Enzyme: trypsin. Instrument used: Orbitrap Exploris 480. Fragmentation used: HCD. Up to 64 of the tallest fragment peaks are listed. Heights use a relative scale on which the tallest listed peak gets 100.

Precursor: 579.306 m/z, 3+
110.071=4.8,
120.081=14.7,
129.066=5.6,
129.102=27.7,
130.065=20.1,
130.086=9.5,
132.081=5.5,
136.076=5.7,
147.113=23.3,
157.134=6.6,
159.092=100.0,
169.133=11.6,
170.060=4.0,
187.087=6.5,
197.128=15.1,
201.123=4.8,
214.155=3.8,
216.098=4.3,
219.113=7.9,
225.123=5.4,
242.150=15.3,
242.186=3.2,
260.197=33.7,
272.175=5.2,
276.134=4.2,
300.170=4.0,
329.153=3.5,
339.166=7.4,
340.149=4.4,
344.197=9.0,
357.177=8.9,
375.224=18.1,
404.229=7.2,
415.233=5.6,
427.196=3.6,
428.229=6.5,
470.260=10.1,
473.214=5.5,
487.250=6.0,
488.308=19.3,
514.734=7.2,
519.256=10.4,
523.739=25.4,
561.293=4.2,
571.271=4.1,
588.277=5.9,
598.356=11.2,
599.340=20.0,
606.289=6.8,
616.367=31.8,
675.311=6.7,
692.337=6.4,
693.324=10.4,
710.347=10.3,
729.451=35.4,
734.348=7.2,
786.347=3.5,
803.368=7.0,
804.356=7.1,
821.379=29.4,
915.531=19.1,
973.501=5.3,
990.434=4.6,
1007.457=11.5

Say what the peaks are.
* 147.11 = y1
* 260.20 = y2
* 375.22 = y3
* 488.31 = y4
* 616.37 = y5
* 729.45 = y6
* 915.53 = y7
* 404.23 = b3
* 519.26 = b4
* 606.29 = b5
* 693.32 = b6
* 821.38 = b7
* 1007.46 = b8
* 129.10 = y1-H2O
* 130.09 = y1-NH3
* 242.19 = y2-H2O
* 598.36 = y5-H2O
* 599.34 = y5-NH3
* 300.17 = y5-NH3²⁺
* 588.28 = b5-H2O
* 675.31 = b6-H2O
* 803.37 = b7-H2O
* 804.36 = b7-NH3
* 990.43 = b8-NH3
* 214.16 = int LQ-CO
* 216.10 = int SQ
* 242.15 = int LQ
* 276.13 = int FQ
* 357.18 = int QID
* 428.23 = int QWL
* 470.26 = int LQID
* 120.08 = imm(F)
* 159.09 = imm(W)

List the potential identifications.
KFQDSSQWLQIDLK
Reliability: confident

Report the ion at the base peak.
At m/z 159.092: imm(W), corresponding to the immonium ion of tryptophan.

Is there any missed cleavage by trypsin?
The chain stayed uncut after K1, which makes 1.

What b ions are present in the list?
b3, b4, b5, b6, b7 and b8.

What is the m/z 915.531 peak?
Ion y7 is the peak at m/z 915.531: the last 7 residues (WLQIDLK), charge 1+.